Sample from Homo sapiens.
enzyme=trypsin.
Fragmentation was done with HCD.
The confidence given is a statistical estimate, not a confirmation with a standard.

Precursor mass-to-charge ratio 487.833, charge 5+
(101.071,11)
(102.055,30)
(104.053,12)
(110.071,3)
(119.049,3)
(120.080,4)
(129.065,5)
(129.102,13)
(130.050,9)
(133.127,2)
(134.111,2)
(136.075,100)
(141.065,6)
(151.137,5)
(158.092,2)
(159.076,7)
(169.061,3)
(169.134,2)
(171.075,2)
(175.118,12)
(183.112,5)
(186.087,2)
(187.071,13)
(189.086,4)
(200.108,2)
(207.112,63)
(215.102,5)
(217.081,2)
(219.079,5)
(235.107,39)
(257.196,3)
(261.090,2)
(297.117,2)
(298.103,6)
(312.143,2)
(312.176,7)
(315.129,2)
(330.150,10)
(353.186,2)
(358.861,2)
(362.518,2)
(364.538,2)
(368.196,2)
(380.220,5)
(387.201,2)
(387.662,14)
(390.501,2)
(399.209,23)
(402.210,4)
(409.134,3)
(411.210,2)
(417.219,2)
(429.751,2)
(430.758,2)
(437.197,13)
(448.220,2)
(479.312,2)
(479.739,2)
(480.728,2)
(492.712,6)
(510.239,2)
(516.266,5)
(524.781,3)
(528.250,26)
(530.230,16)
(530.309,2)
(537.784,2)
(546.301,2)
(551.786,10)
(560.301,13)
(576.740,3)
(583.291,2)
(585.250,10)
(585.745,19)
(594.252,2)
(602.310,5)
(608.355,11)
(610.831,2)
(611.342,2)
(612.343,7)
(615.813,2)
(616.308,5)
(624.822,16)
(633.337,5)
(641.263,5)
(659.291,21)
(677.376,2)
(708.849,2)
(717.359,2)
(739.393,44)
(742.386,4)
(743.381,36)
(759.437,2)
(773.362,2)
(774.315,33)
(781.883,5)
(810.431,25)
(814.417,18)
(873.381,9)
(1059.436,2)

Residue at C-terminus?
R, arginine.

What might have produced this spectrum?
  KKLC[Carbamidomethyl]FKENAEQGEVDMESHR 99%

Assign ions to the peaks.
774.315 is y_6, 102.055 is imm(E), 528.250 is y_4, 399.209 is y_3, 659.291 is y_5, 585.745 is y_10-NH3^2+, 530.230 is y_9^2+, 624.822 is b_10^2+, 387.662 is y_6^2+, 129.102 is b_2^2+, 437.197 is y_7^2+, 560.301 is b_9^2+, 104.053 is imm(M), 175.118 is y_1, 101.071 is imm(Q), 551.786 is b_9-NH3^2+, 585.250 is y_10-H2O^2+, 330.150 is y_5^2+, 873.381 is y_7, 312.176 is y_2, 492.712 is y_8-H2O^2+, 616.308 is b_10-NH3^2+, 781.883 is b_13^2+, 516.266 is b_8-NH3^2+, 120.080 is imm(F), 257.196 is b_2, 524.781 is b_8^2+, 110.071 is imm(H), 708.849 is b_12-NH3^2+, 158.092 is y_1-NH3, 510.239 is y_4-H2O, 773.362 is b_13-NH3^2+, 297.117 is ENA-H2O internal, 677.376 is b_5, 717.359 is b_12^2+, 530.309 is b_4, 594.252 is y_10^2+, 315.129 is ENA internal, 615.813 is b_10-H2O^2+, 200.108 is y_3^2+

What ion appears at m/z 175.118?
m/z 175.118, ion y_1, the last residue (R), charge 1+.

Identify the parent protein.
CD99 antigen (CD99, P14209), residues 151 to 170.

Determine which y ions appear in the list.
y1, y2, y3, y4, y5, y6, y7, y9 and y10.

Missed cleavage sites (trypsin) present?
The count is 3, after K1, K2 and K6.